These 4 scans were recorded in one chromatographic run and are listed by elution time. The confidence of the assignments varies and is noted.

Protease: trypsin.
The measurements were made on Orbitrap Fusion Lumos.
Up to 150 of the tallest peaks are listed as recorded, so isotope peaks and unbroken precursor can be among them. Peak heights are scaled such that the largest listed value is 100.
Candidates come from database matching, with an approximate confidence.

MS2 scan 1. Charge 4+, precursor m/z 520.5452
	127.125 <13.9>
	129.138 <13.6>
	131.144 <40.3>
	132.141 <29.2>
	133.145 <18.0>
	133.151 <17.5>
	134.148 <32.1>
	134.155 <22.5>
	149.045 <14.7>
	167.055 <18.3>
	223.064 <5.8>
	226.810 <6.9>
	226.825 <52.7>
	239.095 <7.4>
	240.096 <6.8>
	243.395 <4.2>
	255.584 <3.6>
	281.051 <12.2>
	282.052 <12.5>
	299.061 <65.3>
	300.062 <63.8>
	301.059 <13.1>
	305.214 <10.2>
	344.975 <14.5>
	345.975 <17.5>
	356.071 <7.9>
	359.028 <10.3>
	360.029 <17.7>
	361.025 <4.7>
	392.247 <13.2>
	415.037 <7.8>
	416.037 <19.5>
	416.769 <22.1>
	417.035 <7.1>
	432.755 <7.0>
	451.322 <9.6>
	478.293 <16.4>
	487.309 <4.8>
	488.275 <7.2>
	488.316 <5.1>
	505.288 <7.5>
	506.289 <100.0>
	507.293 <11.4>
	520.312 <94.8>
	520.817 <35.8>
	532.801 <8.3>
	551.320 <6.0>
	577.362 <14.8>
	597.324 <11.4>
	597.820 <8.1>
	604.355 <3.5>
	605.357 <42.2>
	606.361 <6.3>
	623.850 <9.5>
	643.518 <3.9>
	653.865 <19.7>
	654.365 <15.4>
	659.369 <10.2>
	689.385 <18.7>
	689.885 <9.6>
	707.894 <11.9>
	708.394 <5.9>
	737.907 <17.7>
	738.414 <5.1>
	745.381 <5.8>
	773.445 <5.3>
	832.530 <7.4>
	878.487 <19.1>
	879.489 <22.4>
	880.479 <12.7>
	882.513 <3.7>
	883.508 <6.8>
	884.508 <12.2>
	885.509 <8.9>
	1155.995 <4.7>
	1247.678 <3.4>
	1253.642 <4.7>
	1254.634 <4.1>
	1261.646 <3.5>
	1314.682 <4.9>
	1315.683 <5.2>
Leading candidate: no peptide assigned

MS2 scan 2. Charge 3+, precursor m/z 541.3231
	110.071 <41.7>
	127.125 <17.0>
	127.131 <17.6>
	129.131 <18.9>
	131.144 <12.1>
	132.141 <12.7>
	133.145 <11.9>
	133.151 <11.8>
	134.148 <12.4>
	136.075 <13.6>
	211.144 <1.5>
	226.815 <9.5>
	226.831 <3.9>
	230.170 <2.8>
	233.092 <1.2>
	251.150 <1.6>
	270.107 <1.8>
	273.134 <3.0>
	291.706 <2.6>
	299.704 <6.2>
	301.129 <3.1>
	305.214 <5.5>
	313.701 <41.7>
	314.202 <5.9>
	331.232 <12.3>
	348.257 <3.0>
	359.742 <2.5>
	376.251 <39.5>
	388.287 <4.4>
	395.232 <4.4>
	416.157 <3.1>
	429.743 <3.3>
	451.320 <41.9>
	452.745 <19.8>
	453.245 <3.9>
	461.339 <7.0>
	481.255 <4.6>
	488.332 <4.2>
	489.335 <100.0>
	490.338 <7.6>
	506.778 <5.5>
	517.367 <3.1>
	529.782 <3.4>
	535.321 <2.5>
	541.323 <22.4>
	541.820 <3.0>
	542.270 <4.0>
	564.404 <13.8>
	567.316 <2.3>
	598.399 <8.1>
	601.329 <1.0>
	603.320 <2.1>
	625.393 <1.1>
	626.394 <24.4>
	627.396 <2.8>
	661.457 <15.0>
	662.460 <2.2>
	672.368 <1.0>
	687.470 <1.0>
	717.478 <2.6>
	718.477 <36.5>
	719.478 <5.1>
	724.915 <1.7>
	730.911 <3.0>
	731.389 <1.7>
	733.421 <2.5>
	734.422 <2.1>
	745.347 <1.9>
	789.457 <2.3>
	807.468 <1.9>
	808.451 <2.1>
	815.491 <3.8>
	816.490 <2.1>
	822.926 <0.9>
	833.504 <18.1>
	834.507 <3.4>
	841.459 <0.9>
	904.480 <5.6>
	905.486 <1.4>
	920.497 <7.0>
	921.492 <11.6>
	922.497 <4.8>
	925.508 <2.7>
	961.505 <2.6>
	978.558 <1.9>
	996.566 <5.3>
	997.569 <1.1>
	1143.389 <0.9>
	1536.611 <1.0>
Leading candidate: [+304.2071]-AIHYN[+0.9840]GPLK[+304.2071], 99%
PTMs: a TMTpro tag on the N-terminus, deamidation on N5 and a TMTpro tag on K9
Molecular formula: C63[13C]14H122N14[15N]4O19
From protein: Regulator protein pilR (pilR, Q6MMW0)
Protein positions: 183-191
Taxon: Bdellovibrio bacteriovorus
Peak assignments: 110.071 -> immonium H | 127.125 -> reporter | 127.131 -> reporter | 129.131 -> reporter | 131.144 -> reporter | 132.141 -> reporter | 133.145 -> reporter | 133.151 -> reporter | 134.148 -> reporter | 136.075 -> immonium Y | 211.144 -> internal PL | 251.150 -> internal IH | 270.107 -> internal N[+0.9840]GP | 273.134 -> internal HY-CO | 301.129 -> internal HY | 305.214 -> cleaved tag | 313.701 -> b3++ | 314.202 -> b3++ isotope | 331.232 -> y3++ | 348.257 -> a1+ | 359.742 -> y4++ | 376.251 -> b1+ | 395.232 -> b4++ | 416.157 -> internal HYN[+0.9840] | 451.320 -> y1+ | 452.745 -> b5++ | 453.245 -> b5++ isotope | 461.339 -> a2+ | 481.255 -> b6++ | 489.335 -> b2+ | 490.338 -> b2+ isotope | 529.782 -> b7++ | 535.321 -> p-H2O+++ | 541.323 -> p+++ | 564.404 -> y2+ | 567.316 -> y7++ | 598.399 -> a3+ | 626.394 -> b3+ | 627.396 -> b3+ isotope | 661.457 -> y3+ | 662.460 -> y3+ isotope | 718.477 -> y4+ | 719.478 -> y4+ isotope | 789.457 -> b4+ | 833.504 -> y5+ | 834.507 -> y5+ isotope | 904.480 -> b5+ | 905.486 -> b5+ isotope | 961.505 -> b6+ | 996.566 -> y6+ | 997.569 -> y6+ isotope

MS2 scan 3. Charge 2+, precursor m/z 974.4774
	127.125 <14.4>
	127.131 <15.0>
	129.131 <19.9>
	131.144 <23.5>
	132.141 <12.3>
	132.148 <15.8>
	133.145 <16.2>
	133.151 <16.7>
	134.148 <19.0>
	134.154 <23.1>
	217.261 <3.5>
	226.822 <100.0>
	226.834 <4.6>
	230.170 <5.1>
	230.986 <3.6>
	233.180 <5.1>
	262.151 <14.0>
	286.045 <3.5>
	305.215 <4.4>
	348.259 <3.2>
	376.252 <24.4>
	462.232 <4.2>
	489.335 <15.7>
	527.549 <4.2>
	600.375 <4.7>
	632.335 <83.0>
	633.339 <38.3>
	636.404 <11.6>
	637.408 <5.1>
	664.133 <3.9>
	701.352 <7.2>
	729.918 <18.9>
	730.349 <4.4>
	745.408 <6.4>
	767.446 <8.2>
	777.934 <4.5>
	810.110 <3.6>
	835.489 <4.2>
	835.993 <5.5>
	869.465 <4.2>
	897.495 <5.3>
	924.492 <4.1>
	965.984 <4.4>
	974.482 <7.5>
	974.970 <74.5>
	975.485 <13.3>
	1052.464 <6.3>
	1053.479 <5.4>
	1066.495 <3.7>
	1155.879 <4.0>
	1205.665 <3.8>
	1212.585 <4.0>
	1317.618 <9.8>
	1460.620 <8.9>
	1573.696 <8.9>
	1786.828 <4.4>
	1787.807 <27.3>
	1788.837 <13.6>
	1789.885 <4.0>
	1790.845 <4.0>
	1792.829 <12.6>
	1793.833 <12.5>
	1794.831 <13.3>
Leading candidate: [+304.2071]-ALFMEMSSN[+0.9840]GIAESR, 90%
PTMs: a TMTpro tag on the N-terminus and deamidation on N9
Molecular formula: C76[13C]7H135N19[15N]2O28S2
From protein: Guanosine monophosphate reductase (B9G79_10140, A0A1Z3N8V4)
Protein positions: 326-340
Taxon: Bdellovibrio bacteriovorus
Peak assignments: 127.125 -> reporter | 127.131 -> reporter | 129.131 -> reporter | 131.144 -> reporter | 132.141 -> reporter | 132.148 -> reporter | 133.145 -> reporter | 133.151 -> reporter | 134.148 -> reporter | 134.154 -> reporter | 262.151 -> y2+ | 305.215 -> cleaved tag | 348.259 -> a1+ | 376.252 -> b1+ | 462.232 -> y4+ | 489.335 -> b2+ | 632.335 -> y6+ | 633.339 -> y6+ isotope | 636.404 -> b3+ | 637.408 -> b3+ isotope | 767.446 -> b4+ | 974.482 -> p++ | 1052.464 -> y10+

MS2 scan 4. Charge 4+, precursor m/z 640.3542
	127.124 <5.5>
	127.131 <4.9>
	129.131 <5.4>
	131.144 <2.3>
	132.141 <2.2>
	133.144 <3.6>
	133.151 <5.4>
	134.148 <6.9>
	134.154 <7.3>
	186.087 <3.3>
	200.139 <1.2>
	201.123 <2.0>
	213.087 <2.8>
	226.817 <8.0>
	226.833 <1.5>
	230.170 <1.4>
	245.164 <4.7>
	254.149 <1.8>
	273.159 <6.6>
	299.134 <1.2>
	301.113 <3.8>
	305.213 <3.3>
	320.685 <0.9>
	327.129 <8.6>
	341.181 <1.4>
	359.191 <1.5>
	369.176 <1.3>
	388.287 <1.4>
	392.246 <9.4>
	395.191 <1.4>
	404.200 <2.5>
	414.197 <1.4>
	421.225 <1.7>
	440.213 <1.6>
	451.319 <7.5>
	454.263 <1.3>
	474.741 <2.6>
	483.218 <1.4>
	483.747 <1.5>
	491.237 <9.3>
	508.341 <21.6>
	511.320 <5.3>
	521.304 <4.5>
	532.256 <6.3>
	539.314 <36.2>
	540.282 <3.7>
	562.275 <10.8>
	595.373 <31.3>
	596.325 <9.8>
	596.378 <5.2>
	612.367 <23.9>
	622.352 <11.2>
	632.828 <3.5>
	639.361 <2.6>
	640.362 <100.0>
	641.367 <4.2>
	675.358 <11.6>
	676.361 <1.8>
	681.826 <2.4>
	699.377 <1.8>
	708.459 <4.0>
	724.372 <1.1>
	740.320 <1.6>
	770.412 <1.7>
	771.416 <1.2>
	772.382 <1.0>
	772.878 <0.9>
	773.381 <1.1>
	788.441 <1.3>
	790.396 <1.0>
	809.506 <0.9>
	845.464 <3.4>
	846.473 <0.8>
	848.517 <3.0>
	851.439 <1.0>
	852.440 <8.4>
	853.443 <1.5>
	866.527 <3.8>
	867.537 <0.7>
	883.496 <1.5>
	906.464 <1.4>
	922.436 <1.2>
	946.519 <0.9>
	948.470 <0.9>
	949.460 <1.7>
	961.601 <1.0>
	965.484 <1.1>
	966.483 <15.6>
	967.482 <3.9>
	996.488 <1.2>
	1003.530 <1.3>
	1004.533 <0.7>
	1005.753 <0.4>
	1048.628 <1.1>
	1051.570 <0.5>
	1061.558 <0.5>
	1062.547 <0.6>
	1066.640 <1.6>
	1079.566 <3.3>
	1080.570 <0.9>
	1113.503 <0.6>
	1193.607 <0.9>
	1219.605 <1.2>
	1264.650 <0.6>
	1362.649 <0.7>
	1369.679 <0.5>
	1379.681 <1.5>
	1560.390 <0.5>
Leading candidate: [+304.2071]-SFTPDNINADISLGTLSGK[+304.2071], 99%
PTMs: a TMTpro tag on the N-terminus and a TMTpro tag on K19
Molecular formula: C100[13C]14H186N24[15N]4O37
Cleavage: one end was not made by the enzyme
Peak assignments: 127.124 -> reporter | 127.131 -> reporter | 129.131 -> reporter | 131.144 -> reporter | 132.141 -> reporter | 133.144 -> reporter | 133.151 -> reporter | 134.148 -> reporter | 134.154 -> reporter | 186.087 -> internal NA | 201.123 -> internal IS | 213.087 -> internal PD | 301.113 -> internal NAD | 305.213 -> cleaved tag | 327.129 -> internal PDN | 359.191 -> internal SLGT | 392.246 -> b1+ | 414.197 -> internal INAD | 440.213 -> internal PDNI | 451.319 -> y1+ | 508.341 -> y2+ | 511.320 -> a2+ | 521.304 -> b2-H2O+ | 539.314 -> b2+ | 595.373 -> y3+ | 596.378 -> y3+ isotope | 612.367 -> a3+ | 622.352 -> b3-H2O+ | 708.459 -> y4+ | 788.441 -> y13-NH3++ | 809.506 -> y5+ | 845.464 -> y14-NH3++ | 848.517 -> y6-H2O+ | 852.440 -> b5+ | 853.443 -> b5+ isotope | 866.527 -> y6+ | 867.537 -> y6+ isotope | 948.470 -> b6-H2O+ | 949.460 -> b6-NH3+ | 961.601 -> y7-H2O+ | 966.483 -> b6+ | 967.482 -> b6+ isotope | 1048.628 -> y8-H2O+ | 1051.570 -> a7+ | 1061.558 -> b7-H2O+ | 1062.547 -> b7-NH3+ | 1066.640 -> y8+ | 1079.566 -> b7+ | 1080.570 -> b7+ isotope | 1193.607 -> b8+ | 1264.650 -> b9+ | 1362.649 -> b10-NH3+ | 1379.681 -> b10+